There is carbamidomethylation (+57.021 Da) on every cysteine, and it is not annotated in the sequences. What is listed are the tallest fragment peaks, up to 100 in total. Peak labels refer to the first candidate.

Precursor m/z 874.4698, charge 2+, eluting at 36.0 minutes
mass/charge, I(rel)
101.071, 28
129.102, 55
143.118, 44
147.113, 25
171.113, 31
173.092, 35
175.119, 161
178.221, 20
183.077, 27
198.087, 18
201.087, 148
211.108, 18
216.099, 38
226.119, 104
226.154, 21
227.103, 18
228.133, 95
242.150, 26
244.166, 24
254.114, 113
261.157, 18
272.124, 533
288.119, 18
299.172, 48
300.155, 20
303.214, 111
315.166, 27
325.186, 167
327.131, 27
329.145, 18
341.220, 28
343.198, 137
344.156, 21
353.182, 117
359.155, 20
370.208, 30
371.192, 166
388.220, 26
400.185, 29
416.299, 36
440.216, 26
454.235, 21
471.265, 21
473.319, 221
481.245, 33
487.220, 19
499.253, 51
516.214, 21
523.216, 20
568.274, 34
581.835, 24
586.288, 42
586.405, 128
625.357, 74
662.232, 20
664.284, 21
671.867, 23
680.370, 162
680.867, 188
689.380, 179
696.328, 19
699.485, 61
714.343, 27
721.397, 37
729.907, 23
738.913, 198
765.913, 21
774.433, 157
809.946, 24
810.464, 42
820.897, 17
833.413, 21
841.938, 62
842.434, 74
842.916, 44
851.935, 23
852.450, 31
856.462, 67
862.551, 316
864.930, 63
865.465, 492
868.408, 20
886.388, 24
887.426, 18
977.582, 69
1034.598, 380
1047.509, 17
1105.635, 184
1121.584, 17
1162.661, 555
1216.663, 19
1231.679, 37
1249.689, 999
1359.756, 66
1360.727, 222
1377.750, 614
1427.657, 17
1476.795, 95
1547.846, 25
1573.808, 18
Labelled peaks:
m/z 175.119: y1+
m/z 303.214: y2+
m/z 416.299: y3+
m/z 473.319: y4+
m/z 586.405: y5+
m/z 699.485: y6+
m/z 862.551: y7+
m/z 977.582: y8+
m/z 1034.598: y9+
m/z 1105.635: y10+
m/z 1162.661: y11+
m/z 581.835: y11++
m/z 1249.689: y12+
m/z 625.357: y12++
m/z 1377.750: y13+
m/z 689.380: y13++
m/z 1476.795: y14+
m/z 738.913: y14++
m/z 1547.846: y15+
m/z 774.433: y15++
m/z 809.946: y16++
m/z 201.087: b2+
m/z 272.124: b3+
m/z 371.192: b4+
m/z 499.253: b5+
m/z 586.288: b6+
m/z 714.343: b8+
m/z 886.388: b10+
m/z 1573.808: b16+
m/z 1231.679: y12-H2O+
m/z 1359.756: y13-H2O+
m/z 1360.727: y13-NH3+
m/z 680.370: y13-H2O++
m/z 680.867: y13-NH3++
m/z 729.907: y14-H2O++
m/z 765.913: y15-NH3++
m/z 183.077: b2-H2O+
m/z 254.114: b3-H2O+
m/z 353.182: b4-H2O+
m/z 481.245: b5-H2O+
m/z 568.274: b6-H2O+
m/z 696.328: b8-H2O+
m/z 173.092: a2+
m/z 343.198: a4+
m/z 865.465: prec-H2O++
m/z 143.118: int AV-CO
m/z 171.113: int AV
m/z 198.087: int QS-H2O
m/z 216.099: int QS
m/z 228.133: int VQ
m/z 242.150: int AAV
m/z 299.172: int AVQ
m/z 315.166: int VQS
m/z 344.156: int QSGA
m/z 370.208: int AAVQ
m/z 101.071: imm. Q
Assignment: EAAVQSGAGDYLLGIKR [99%]
Modified residues: none | Cleavages seen: 16 of 16 | Measured neutral mass: 1746.925 Da | Stretches of unproven order: none

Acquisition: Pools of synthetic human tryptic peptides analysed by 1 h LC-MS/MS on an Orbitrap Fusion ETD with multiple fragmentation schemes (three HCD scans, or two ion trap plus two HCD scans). The sample: run type: standard. Peptide fragmentation: HCD. These are synthetic peptides, not a digest.